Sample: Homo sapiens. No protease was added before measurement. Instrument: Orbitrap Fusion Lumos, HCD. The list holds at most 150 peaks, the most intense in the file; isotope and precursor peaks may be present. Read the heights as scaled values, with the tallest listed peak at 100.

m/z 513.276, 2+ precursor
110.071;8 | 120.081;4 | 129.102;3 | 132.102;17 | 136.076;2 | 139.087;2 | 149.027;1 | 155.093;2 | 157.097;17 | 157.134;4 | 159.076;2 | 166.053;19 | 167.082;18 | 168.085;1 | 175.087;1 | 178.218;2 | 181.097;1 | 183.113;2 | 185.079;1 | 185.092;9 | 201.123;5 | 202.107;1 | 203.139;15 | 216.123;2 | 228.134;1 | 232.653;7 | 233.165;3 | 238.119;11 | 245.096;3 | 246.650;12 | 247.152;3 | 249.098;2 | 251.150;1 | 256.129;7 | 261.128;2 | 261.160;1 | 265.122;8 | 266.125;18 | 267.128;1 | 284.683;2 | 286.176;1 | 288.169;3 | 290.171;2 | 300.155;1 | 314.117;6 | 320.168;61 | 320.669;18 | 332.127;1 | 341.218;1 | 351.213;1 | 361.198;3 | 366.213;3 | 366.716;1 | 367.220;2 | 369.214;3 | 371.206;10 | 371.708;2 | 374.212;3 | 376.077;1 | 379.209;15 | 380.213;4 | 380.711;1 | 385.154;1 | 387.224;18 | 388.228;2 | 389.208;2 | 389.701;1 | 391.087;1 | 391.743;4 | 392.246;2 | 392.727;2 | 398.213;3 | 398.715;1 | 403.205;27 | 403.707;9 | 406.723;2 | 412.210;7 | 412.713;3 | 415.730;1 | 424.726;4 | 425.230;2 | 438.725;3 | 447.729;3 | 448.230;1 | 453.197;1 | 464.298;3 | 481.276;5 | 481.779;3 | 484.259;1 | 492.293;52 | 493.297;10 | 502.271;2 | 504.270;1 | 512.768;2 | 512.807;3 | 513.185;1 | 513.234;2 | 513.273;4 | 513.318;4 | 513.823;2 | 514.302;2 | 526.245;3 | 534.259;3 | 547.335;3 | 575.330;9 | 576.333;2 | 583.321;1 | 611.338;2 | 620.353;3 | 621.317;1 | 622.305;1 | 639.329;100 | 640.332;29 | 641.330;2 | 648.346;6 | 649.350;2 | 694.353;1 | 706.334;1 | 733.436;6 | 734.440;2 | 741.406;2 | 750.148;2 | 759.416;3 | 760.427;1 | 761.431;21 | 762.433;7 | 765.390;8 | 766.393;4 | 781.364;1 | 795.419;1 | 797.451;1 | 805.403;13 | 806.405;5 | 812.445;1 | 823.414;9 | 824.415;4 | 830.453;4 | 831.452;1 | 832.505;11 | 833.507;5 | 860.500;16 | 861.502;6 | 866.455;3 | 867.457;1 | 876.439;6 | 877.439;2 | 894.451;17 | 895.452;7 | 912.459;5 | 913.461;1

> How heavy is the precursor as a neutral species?
In daltons, 1024.537, from (m/z − 1.00728) × 2.

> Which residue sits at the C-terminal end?
L/I, leucine or isoleucine.

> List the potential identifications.
  HQIIM(ox)PSAI | 99%

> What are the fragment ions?
  132.102 y_1
  203.139 y_2
  290.171 y_3
  387.224 y_4
  534.259 y_5
  266.125 b_2
  379.209 b_3
  492.293 b_4
  246.650 b_4²⁺
  639.329 b_5
  320.168 b_5²⁺
  823.414 b_7
  412.210 b_7²⁺
  894.451 b_8
  447.729 b_8²⁺
  369.214 y_4-H2O
  249.098 b_2-NH3
  361.198 b_3-H2O
  575.330 b_5-CH4SO
  621.317 b_5-H2O
  622.305 b_5-NH3
  759.416 b_7-CH4SO
  805.403 b_7-H2O
  403.205 b_7-H2O²⁺
  830.453 b_8-CH4SO
  876.439 b_8-H2O
  438.725 b_8-H2O²⁺
  351.213 a_3
  464.298 a_4
  611.338 a_5
  795.419 a_7
  866.455 a_8
  481.276 precursor-CH4SO²⁺
  504.270 precursor-H2O²⁺
  513.273 precursor²⁺
  157.097 internal PS-CO
  159.076 internal SA
  167.082 internal PS-H2O
  185.092 internal PS
  238.119 internal PSA-H2O
  245.096 internal M(ox)P
  256.129 internal PSA
  261.128 internal IM(ox)
  314.117 internal M(ox)PS-H2O
  332.127 internal M(ox)PS
  374.212 internal IIM(ox)
  502.271 internal QIIM(ox)
  110.071 Imm-H
  168.085 internal PS-H2O 13C
  247.152 b_4²⁺ 13C
  267.128 b_2 13C
  320.669 b_5²⁺ 13C
  380.213 b_3 13C
  388.228 y_4 13C
  403.707 b_7-H2O²⁺ 13C
  412.713 b_7²⁺ 13C
  448.230 b_8²⁺ 13C
  481.779 precursor-CH4SO²⁺ 13C
  493.297 b_4 13C
  576.333 b_5-CH4SO 13C
  640.332 b_5 13C
  641.330 b_5 13C2
  806.405 b_7-H2O 13C
  824.415 b_7 13C
  831.452 b_8-CH4SO 13C
  867.457 a_8 13C
  877.439 b_8-H2O 13C
  895.452 b_8 13C

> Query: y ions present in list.
y1, y2, y3, y4 and y5.

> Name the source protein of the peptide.
Ubiquitin carboxyl-terminal hydrolase 9X (USP9X, Q93008), residues 1979 to 1987.

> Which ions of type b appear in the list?
b2, b3, b4, b5, b7 and b8.

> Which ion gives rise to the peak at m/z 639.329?
Peak at m/z 639.329, assigned b_5: the first 5 residues (HQIIM), charge 1+.